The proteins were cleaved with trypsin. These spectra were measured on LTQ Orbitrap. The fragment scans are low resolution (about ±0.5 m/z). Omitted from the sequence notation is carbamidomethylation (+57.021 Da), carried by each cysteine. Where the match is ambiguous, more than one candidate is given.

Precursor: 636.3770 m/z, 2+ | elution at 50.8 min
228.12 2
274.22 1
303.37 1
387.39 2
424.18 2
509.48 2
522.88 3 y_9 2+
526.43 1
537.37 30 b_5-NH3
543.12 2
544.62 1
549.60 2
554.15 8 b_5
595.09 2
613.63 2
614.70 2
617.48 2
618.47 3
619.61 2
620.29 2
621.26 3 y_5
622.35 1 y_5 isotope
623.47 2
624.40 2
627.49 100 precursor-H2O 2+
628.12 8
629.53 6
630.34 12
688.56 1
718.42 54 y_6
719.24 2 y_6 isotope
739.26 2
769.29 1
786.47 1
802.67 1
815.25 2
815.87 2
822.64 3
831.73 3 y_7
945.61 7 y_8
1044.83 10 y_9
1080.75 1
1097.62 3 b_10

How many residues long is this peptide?
11 residues long.

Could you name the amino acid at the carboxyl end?
It is arginine (R).

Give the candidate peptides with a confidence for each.
QVVNIPSFLVR [secure]

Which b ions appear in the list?
b5 and b10.

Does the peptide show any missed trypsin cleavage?
No missed cleavages.

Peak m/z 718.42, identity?
m/z 718.42 is labelled y_6, which refers to the last 6 residues (PSFLVR), charge 1+.

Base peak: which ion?
Peak m/z 627.49 -> precursor-H2O 2+: the whole peptide after loss of water.